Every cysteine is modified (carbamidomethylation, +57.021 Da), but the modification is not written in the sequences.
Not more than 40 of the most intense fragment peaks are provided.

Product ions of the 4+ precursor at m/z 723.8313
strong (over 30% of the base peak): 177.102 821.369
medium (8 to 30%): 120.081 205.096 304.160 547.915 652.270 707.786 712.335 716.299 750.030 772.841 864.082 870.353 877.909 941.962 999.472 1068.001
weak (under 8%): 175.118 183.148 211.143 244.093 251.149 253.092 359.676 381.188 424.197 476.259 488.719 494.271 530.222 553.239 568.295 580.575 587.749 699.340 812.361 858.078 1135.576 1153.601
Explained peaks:
120.081	immonium F
175.118	y1
177.102	a2
183.148	int LP-CO
205.096	b2
211.143	int LP
244.093	int EN
251.149	int IH
253.092	int HD
304.160	y2
359.676	y5^2
381.188	int HDK
424.197	y6^2
488.719	y7^2
494.271	int IHDK
530.222	b5-NH3
553.239	y8^2
568.295	b10-H2O^2
580.575	y13^3
587.749	y9-H3PO4^2
652.270	y10-H3PO4^2
699.340	precursor-H3PO4^4
716.299	y11-H3PO4^2
772.841	y12-H3PO4^2
821.369	y13-H3PO4^2
870.353	y13^2
877.909	y14-H3PO4^2
941.962	y15-H3PO4^2
999.472	y16-H3PO4^2
1068.001	y17-H3PO4^2
1135.576	b10-H2O
1153.601	b10
Hits:
* GFENVIHDKLPLQES[Phospho]EEEEREER [almost certain, 99%]
Modified residues: phosphorylation on S15
Precursor mass error: -0.5 ppm
Backbone bonds with an ion: 8 of 22
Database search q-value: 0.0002
Organism: Homo sapiens
Order not shown by the fragments: G1-F2, E3-L10, P11-S15, E19-E21

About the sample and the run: Organism: Homo sapiens. Sample conditions: material: cancer cell line. Digestion of the proteins employed trypsin. Data were collected on Q Exactive Plus.